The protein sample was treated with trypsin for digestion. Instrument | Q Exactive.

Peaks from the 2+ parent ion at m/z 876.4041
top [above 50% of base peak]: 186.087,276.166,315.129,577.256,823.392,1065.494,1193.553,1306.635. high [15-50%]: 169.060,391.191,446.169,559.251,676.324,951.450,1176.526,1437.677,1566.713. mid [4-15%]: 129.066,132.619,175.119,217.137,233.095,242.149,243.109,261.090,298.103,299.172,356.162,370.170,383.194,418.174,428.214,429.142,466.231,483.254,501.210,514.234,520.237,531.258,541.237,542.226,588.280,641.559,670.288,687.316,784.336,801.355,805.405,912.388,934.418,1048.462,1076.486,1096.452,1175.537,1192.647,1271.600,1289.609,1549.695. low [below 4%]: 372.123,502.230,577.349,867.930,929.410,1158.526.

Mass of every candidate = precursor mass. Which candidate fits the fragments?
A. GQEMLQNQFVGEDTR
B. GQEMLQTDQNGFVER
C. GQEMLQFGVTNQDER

Selected: A, GQEMLQNQFVGEDTR. Count of matched b and y ions: 22 for A, 11 for B and 11 for C.

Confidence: 99%
Fragment annotation: b2-17 (169.06); y1 (175.12); b2 (186.09); int EM-28 (233.10); int LQ (242.15); int QN (243.11); int EM (261.09); y2 (276.17); b3-17 (298.10); b3 (315.13); y3 (391.19); a4 (418.17); b4-17 (429.14); b4 (446.17); int QEML (502.23); y4 (520.24); a5 (531.26); b5-18 (541.24); b5-17 (542.23); b5 (559.25); y5 (577.26); y10-18^2 (588.28); b6-17 (670.29); y6 (676.32); b6 (687.32); b7 (801.36); y7 (823.39); b8-17 (912.39); b8 (929.41); y8-17 (934.42); y8 (951.45); y9-17 (1048.46); y9 (1065.49); b9 (1076.49); b10-17 (1158.53); b10 (1175.54); y10-17 (1176.53); y10 (1193.55); y11-17 (1289.61); y11 (1306.64); y12 (1437.68); y13-17 (1549.70); y13 (1566.71)